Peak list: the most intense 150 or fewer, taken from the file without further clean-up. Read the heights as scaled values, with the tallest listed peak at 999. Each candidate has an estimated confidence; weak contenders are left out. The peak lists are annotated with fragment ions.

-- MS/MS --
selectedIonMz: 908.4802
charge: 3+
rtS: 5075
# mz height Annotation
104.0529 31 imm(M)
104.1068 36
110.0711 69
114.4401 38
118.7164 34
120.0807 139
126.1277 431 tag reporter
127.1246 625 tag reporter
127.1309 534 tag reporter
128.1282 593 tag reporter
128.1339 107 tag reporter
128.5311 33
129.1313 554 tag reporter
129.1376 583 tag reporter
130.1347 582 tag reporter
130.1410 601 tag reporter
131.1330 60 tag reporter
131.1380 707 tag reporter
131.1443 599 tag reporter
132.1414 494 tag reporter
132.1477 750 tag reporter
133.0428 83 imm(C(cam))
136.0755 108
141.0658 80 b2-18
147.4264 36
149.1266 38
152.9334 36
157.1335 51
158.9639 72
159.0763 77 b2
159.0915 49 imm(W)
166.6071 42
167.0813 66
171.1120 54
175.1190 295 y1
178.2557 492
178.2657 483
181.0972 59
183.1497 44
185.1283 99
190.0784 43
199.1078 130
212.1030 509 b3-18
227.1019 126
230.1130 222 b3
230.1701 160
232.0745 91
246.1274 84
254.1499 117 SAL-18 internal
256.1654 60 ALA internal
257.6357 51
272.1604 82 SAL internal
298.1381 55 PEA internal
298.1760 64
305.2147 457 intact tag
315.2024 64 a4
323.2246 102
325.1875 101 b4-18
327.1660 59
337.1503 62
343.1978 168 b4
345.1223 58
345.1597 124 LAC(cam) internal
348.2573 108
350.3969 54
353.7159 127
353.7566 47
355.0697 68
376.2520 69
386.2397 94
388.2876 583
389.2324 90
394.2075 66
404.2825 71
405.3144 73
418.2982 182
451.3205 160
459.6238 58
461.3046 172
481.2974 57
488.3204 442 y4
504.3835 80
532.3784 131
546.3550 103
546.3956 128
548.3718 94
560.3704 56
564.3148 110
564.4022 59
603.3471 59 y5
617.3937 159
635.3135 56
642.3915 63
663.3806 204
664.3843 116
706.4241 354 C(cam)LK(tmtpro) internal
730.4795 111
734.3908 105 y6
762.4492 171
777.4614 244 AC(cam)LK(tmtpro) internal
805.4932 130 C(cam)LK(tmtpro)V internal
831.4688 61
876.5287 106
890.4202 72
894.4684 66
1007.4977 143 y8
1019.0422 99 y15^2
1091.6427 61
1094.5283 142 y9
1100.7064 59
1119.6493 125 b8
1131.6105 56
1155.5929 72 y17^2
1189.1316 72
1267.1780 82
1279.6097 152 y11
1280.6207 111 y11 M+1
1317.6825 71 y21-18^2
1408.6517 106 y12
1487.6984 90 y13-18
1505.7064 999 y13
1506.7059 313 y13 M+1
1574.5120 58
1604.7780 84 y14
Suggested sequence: ASALAC(cam)LK(tmtpro)VPEANSSWMDTVIR
Reliability: near certain
Molecular formula: C112[13C]7H196N30[15N]2O36S2
Precursor error: +3.0 ppm
Matched intensity: 65%
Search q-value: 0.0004
Taxon: Mus musculus

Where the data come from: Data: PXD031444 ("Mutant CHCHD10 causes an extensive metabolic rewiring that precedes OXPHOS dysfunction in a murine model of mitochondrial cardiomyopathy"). Organism(s): Mus musculus. Recorded for this sample: material: heart. Proteolysis was carried out with trypsin. Data were collected with HCD fragmentation on Orbitrap Fusion Lumos.